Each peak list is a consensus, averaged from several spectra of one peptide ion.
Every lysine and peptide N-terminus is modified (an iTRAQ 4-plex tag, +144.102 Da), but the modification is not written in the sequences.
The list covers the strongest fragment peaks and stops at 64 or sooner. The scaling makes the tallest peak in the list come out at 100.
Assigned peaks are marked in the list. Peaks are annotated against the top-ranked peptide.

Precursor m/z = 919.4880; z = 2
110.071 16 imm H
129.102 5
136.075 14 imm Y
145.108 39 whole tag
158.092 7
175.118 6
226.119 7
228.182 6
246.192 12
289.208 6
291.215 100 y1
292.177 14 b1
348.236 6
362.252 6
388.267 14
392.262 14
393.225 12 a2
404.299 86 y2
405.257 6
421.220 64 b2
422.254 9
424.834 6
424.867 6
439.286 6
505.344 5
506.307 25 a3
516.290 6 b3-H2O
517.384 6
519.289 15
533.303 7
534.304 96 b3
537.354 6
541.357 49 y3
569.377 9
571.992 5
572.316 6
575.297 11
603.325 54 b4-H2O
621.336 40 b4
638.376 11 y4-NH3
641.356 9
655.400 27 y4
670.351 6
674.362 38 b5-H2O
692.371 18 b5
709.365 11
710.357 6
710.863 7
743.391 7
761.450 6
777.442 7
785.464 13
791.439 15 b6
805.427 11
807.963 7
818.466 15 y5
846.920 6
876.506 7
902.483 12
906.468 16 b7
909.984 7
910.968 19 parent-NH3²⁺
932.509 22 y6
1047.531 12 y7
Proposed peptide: FEISAVDNYNHLK
Conf.: 0.99
Mods: only the fixed ones
Calculated mass: 1836.9614 Da
Share of listed intensity explained: 72%
Cleavages seen: 12 of 12

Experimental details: The sample was sourced from Plasmodium falciparum. The spectra were recorded with HCD fragmentation.